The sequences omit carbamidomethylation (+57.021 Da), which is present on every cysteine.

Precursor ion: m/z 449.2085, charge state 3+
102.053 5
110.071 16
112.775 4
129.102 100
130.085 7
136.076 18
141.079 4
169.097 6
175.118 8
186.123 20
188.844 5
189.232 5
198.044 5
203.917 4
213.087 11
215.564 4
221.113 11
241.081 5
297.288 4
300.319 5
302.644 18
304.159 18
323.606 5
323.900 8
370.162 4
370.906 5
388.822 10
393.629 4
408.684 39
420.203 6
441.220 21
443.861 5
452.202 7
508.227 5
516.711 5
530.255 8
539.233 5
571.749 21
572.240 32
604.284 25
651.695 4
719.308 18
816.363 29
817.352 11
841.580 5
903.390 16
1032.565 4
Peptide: GKQESPDYHER
Assignment confidence: near certain
Molecular formula: C56H84N18O21; Bond coverage: 8 of 10; Protein's organism: Homo sapiens; Neutral mass: 1344.604 Da
Explained peaks:
110.071	H immonium
136.076	Y immonium
169.097	b2-NH3
175.118	y1
186.123	b2
213.087	internal PD
221.113	y3 2+
302.644	y4 2+
304.159	y2
408.684	y6 2+
441.220	y3
452.202	y7 2+
530.255	b5
571.749	y9-H2O 2+
572.240	y9-NH3 2+
604.284	y4
719.308	y5
816.363	y6
903.390	y7

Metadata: Sample from Homo sapiens. Proteolytic enzyme: trypsin. Which fragmentation method? HCD.